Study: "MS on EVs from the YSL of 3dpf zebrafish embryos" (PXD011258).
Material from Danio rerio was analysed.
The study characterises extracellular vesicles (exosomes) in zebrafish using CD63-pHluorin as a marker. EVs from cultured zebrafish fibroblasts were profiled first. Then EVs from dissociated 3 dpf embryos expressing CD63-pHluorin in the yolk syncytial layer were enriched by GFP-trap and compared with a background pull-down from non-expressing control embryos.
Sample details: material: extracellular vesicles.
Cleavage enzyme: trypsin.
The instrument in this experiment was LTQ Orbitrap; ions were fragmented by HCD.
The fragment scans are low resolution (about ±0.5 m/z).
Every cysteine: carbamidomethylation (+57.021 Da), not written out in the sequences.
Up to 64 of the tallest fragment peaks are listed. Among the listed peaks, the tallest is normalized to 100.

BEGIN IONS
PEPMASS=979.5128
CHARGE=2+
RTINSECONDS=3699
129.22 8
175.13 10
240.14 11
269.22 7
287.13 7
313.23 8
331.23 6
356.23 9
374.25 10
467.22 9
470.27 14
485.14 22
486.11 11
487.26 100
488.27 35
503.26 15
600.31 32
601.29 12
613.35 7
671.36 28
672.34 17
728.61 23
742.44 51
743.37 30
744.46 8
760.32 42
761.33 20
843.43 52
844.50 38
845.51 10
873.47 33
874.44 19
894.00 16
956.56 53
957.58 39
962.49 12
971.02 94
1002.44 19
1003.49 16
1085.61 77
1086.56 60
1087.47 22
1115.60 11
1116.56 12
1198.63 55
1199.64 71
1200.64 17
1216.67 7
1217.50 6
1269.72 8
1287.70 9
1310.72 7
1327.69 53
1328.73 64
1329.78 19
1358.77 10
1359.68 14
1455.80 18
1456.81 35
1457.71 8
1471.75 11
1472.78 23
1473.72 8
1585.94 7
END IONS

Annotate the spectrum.
175.13 [y1 +R], 487.26 [y4 +PSQ], 600.31 [y5 +L], 671.36 [y6 +A], 742.44 [y7 +A], 843.43 [y8 +T], 956.56 [y9 +L], 1085.61 [y10 +E], 1198.63 [y11 +I], 1327.69 [y12 +E], 1455.80 [y13 +K], 728.61 [y13^2], 287.13 [b3 +ATN], 374.25 [b4 +S], 503.26 [b5 +E], 760.32 [b7 +KE], 873.47 [b8 +I], 1002.44 [b9 +E], 1115.60 [b10 +L], 1216.67 [b11 +T], 1287.70 [b12 +A], 1358.77 [b13 +A], 1471.75 [b14 +L], 1310.72 [y12-NH3], 269.22 [b3-H2O], 356.23 [b4-H2O], 485.14 [b5-H2O], 613.35 [b6-H2O], 488.27 [y4 iso1], 601.29 [y5 iso1], 761.33 [b7 iso1], 874.44 [b8 iso1], 957.58 [y9 iso1], 1086.56 [y10 iso1], 1217.50 [b11 iso1]

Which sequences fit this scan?
1) ATNSEKEIELTAALPSQR | 0.99

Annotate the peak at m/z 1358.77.
The peak at m/z 1358.77 is assigned to b13, which represents the first 13 residues (ATNSEKEIELTAA), charge 1+.

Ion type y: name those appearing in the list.
y1, y4, y5, y6, y7, y8, y9, y10, y11, y12 and y13.

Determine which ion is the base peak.
m/z 487.26: y4, the last 4 residues (PSQR), charge 1+.

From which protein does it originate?
Vitellogenin 6 precursor (vtg6, A0A8M1NG90), residues 1308 to 1325; number of other genes with the same peptide: 2.